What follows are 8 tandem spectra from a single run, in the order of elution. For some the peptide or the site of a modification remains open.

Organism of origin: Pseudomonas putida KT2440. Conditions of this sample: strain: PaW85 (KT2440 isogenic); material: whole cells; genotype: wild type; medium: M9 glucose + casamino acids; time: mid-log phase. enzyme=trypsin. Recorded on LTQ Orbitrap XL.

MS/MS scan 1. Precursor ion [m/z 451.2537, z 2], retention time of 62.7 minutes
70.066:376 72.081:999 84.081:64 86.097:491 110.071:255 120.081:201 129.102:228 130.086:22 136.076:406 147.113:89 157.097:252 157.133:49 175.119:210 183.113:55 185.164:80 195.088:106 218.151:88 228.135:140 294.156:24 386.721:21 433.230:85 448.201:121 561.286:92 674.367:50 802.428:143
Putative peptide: VGALIN(deam)DAK
Match confidence: fairly confident
Elemental formula: C39H68N10O14
Protein: Phenylalanine--tRNA ligase alpha subunit (pheS, Q88K23)
Location: 56-64
Species: Pseudomonas putida
Neutral mass: 900.493 Da
Order not shown by the fragments: N6-D7
Assignments: 72.081 -> Imm-V, 86.097 -> Imm-L/I, 157.097 -> b2+, 129.102 -> a2+, 802.428 -> y8+, 228.135 -> b3+, 448.201 -> y4+, 561.286 -> y5+, 147.113 -> y1+, 218.151 -> y2+, 84.081 -> Imm-K-NH3, 674.367 -> y6+, 130.086 -> y1-NH3+

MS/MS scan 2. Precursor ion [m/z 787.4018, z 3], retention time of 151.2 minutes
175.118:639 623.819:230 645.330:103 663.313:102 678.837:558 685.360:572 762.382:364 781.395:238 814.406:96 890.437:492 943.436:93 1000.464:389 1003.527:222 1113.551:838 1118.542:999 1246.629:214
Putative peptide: RIASAADEEGLKDLQVEMIDR picked at isotope +1
Match confidence: confident
Elemental formula: C98H167N29O36S
Protein: Transcription-repair-coupling factor (mfd, Q88KZ1)
Location: 1031-1051
Species: Pseudomonas putida
Neutral mass: 2359.184 Da (M+1 peak)
Order not shown by the fragments: R1-D7, E17-D20
Assignments: 1118.542 -> y9+, 1113.551 -> b11+, 175.118 -> y1+, 685.360 -> b7+, 678.837 -> b13++, 890.437 -> y7+, 1000.464 -> b10+, 762.382 -> y6+, 781.395 -> parent-NH3+++, 623.819 -> y10++, 1003.527 -> y8+, 1246.629 -> y10+, 663.313 -> y5+, 814.406 -> b8+, 943.436 -> b9+

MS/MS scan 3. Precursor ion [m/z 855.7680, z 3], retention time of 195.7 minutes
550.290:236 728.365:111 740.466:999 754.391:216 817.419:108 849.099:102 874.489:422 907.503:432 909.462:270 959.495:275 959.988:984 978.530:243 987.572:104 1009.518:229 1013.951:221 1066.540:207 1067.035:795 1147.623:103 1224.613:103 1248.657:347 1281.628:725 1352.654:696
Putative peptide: RVKGEWNSAAIAGDMAANLYGLTR picked at isotope +1
Match confidence: leaning
Next best: RVKGEWN(deam)SAAIAGDMAANLYGLTR [doubtful]
The extra dalton could be deamidation or an isotope peak.
Protein: Bifunctional chorismate mutase/prephenate dehydratase (pheA, Q88M06)
Location: 231-254
Species: Pseudomonas putida
Neutral mass: 2564.282 Da (M+1 peak)
Assignments (best match): 1281.628 -> y12+, 1352.654 -> y13+, 907.503 -> y8+, 978.530 -> y9+, 550.290 -> b10++, 728.365 -> b14++, 1224.613 -> y11+

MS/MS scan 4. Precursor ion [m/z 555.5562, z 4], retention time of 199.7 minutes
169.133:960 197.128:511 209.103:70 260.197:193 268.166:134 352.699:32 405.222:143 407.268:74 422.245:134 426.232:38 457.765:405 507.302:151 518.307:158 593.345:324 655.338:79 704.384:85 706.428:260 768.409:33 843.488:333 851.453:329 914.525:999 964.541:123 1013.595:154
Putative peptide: LYLQGGYGKAPGVVNEQLRR picked at isotope +1
Match confidence: tentative
Neutral mass: 2218.196 Da (M+1 peak)
Assignments: 914.525 -> y7+, 457.765 -> y7++, 518.307 -> b4+, 1013.595 -> y8+, 507.302 -> y8++

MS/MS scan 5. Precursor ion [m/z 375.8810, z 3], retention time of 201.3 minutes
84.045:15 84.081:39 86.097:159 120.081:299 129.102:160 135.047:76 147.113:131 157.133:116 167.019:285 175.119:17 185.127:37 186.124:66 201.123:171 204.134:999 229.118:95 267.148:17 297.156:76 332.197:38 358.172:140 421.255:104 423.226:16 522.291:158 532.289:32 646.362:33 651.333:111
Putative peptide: ALFFPQFVR picked at isotope +1
Match confidence: leaning
Neutral mass: 1124.621 Da (M+1 peak)
Assignments: 120.081 -> Imm-F, 86.097 -> Imm-L/I, 157.133 -> a2+, 421.255 -> y3+, 332.197 -> b3+, 185.127 -> b2+, 646.362 -> y5+, 532.289 -> y4-NH3+, 175.119 -> y1+, 84.045 -> Imm-Q-NH3

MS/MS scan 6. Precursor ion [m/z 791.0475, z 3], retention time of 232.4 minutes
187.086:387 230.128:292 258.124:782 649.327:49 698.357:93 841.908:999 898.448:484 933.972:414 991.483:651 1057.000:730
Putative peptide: AWMDAITGEMGYVDALREVSR picked at isotope +1
Match confidence: fairly confident
Elemental formula: C102H160N28O33S2
Protein: Catabolite repression control protein (PP_5292, Q88C91)
Location: 176-196
Species: Pseudomonas putida
Neutral mass: 2370.121 Da (M+1 peak)
Order not shown by the fragments: A1-W2, T7-E9, M10-R21
Assignments: 841.908 -> y15++, 258.124 -> b2+, 1057.000 -> y19++, 991.483 -> y18++, 898.448 -> y16++, 933.972 -> y17++, 230.128 -> a2+, 698.357 -> y12++

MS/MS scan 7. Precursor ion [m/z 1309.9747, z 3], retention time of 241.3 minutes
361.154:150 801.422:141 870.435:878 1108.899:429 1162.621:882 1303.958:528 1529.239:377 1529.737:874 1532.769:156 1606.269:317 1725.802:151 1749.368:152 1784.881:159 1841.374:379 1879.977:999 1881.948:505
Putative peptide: SC(cam)LAGDIFGEYQFDRPLAIGDRLSFIDTAGYTMVK picked at isotope +1
Match confidence: tentative
Next best: SC(cam)LAGDIFGEYQ(deam)FDRPLAIGDRLSFIDTAGYTMVK [doubtful]
The extra dalton could be deamidation or an isotope peak.
Neutral mass: 3926.902 Da (M+1 peak)
Assignments (best match): 1162.621 -> y21++, 870.435 -> y8+, 1529.737 -> b27++ 13C, 1303.958 -> parent-NH3+++, 1841.374 -> b33++, 1529.239 -> b27++, 1606.269 -> b29-H2O++, 361.154 -> b3+, 801.422 -> y14++

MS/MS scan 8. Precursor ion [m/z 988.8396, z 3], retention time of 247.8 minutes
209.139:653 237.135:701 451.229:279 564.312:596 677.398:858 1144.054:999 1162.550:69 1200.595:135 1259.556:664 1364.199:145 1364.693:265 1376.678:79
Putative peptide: HVDVLIPVYN(deam)GLHETLEC(cam)INSALEAR picked at isotope +1
Match confidence: tentative
Neutral mass: 2963.497 Da (M+1 peak)
Assignments: 1144.054 -> y20++, 677.398 -> b6+, 237.135 -> b2+, 209.139 -> a2+, 564.312 -> b5+, 451.229 -> b4+, 1200.595 -> y21++, 1376.678 -> y12+, 1162.550 -> y10+